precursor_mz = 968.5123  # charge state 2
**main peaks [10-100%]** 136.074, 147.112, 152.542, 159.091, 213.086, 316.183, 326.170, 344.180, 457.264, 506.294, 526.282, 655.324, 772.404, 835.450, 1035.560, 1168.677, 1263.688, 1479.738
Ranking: {"[+42.0106]-STLLSEVESIDTLPYVK": "very high, 99%"}
Chemical formula: C87H142N18O31; Precursor mass error: +0.6 ppm; Bond coverage: 8 of 16; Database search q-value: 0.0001; Source protein: Protein AIR1 (AIR1, P40507); Location: 2-18; Taxon: Saccharomyces cerevisiae; Residues the ladder does not order: S1-L3, S5-E6, S9-I10, D11-L13, P14-V16
Peak identities:
506.29,y4
344.18,b3
457.26,b4
326.17,b3-H2O
655.32,b6-H2O
1479.74,y13
835.45,y7
1035.56,y9
213.09,b2-H2O
136.07,imm(Y)
316.18,a3
772.40,b7
1263.69,y11
526.28,b5-H2O
147.11,y1

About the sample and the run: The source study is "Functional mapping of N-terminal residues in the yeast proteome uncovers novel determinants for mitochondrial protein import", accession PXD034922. Sample organism: Saccharomyces cerevisiae. Experimental condition: strain: BY4741; material: cells; genotype: NAT3-protein A tagged; treatment: bait Nat3p (NatB); extract: IgG affinity purification of translating ribosomes (sel-TRAP). enzyme=trypsin. The instrument was Q Exactive, and the fragmentation method was HCD.